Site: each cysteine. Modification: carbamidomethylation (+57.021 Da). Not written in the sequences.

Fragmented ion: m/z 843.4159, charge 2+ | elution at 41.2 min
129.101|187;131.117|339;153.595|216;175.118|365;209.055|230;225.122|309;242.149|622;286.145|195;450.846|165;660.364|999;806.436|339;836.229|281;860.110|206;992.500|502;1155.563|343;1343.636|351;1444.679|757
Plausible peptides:
1) IQTTSYGEVRPFCK: good
PTMs: only the fixed ones; Chemical formula: C74H116N20O23S; Calculated mass: 1684.8243 Da; Explained intensity: 53%; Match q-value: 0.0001; Source protein: Peptidoglycan-associated lipoprotein (pal, A0A0K2GHI1); Protein's organism: Nitrospira moscoviensis; Residues whose order the peaks leave open: I1-Q2, T4-S5, G7-E8, V9-K14
Annotated peaks:
129.101|187 [y1-H2O];131.117|339 [n/a];153.595|216 [n/a];175.118|365 [n/a];209.055|230 [n/a];225.122|309 [b2-NH3];242.149|622 [b2];286.145|195 [n/a];450.846|165 [n/a];660.364|999 [n/a];806.436|339 [y6];836.229|281 [n/a];860.110|206 [n/a];992.500|502 [y8];1155.563|343 [y9];1343.636|351 [y11];1444.679|757 [y12]

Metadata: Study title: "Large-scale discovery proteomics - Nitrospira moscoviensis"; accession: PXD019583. Sampled organism(s): Nitrospira moscoviensis. Recorded for this sample: run type: fraction series; strain: M-1; genome: NZ_CP011801.1; material: cells; medium: NOB mineral salts medium with nitrite; setting: membrane bioreactor, steady state; extract: soluble protein fraction, high pH reversed-phase fractionated; fraction: high pH fraction 4. The proteins had been digested by trypsin. Instrument | Q Exactive.